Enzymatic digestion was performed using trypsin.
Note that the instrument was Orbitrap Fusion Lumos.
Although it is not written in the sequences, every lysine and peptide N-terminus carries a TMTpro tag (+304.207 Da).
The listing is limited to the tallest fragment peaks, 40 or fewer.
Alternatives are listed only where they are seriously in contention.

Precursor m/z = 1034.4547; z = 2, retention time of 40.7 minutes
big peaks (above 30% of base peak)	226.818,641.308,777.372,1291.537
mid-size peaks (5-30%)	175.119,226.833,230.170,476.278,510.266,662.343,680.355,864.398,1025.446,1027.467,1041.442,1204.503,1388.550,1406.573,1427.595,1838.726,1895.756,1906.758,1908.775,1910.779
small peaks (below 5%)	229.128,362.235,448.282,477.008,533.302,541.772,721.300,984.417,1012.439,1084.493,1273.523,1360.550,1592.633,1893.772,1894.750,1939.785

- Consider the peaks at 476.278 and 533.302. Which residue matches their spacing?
  The interval measures 57.024 and matches glycine (G), residue mass 57.021.

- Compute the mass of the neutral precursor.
  2066.895 Da = 2 × (m/z − 1.00728).

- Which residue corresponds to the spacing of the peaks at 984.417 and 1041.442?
  The spacing of 57.025 matches glycine (G), whose residue mass is 57.021.

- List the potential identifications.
  GNGEN(+0.98)SYGGNGDMTYAR [firm, 99%]

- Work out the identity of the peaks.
  175.12,y1
510.27,y4
641.31,y5
984.42,y9
1041.44,y10
1204.50,y11
1291.54,y12
1406.57,y13
1592.63,y15
362.24,b1
476.28,b2
533.30,b3
662.34,b4
777.37,b5
864.40,b6
1027.47,b7
1084.49,b8
1427.60,b12
1893.77,b16
229.13,y2-NH3
1273.52,y12-H2O
1388.55,y13-H2O
448.28,a2
1025.45,prec-H2O++

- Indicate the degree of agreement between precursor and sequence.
  By calculation the m/z is 1034.4535, which means an error of +1.2 ppm.

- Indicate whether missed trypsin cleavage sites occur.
  Zero missed sites.

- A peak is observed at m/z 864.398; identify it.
  The ion observed at m/z 864.398 is b6. It represents the first 6 residues (GNGENS), charge 1+.